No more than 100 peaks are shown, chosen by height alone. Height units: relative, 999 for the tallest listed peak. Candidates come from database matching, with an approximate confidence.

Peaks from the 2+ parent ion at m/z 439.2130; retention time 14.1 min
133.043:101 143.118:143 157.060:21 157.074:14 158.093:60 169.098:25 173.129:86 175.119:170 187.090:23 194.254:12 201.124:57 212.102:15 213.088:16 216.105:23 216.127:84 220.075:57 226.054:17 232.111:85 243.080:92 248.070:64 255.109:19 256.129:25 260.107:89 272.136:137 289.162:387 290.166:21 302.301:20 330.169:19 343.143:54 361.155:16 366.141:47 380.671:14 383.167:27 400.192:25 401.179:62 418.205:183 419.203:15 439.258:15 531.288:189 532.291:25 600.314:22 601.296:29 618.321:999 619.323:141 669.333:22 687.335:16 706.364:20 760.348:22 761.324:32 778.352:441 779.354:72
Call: VC[+57.0215]SIENR
Certainty: 0.95
Alternative assignments: none
PTMs: carbamidomethylation on C2 | Calculated monoisotopic mass: 876.4124 Da | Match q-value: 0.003 | Observed mass: 876.411 Da | Peptide ends: one end was not made by the enzyme | Order taken from the database: none
Marked peaks: 133.04 (C(cam) immonium); 158.09 (y1-NH3); 173.13 (int. SI-CO); 175.12 (y1); 201.12 (int. SI); 220.08 (int. C[+57.0215]S-CO); 232.11 (a2); 248.07 (int. C[+57.0215]S); 260.11 (b2); 272.14 (y2-NH3); 289.16 (y2); 290.17 (y2 iso1); 330.17 (int. SIE); 343.14 (int. C[+57.0215]SI-H2O); 361.16 (int. C[+57.0215]SI); 380.67 (y6-H2O++); 400.19 (y3-H2O); 401.18 (y3-NH3); 418.21 (y3); 531.29 (y4); 532.29 (y4 iso1); 600.31 (y5-H2O); 601.30 (y5-NH3); 618.32 (y5); 619.32 (y5 iso1); 760.35 (y6-H2O); 761.32 (y6-NH3); 778.35 (y6); 779.35 (y6 iso1)

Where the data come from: Sample: Mus musculus. Digestion was done with trypsin. Data were collected with HCD fragmentation on Q Exactive.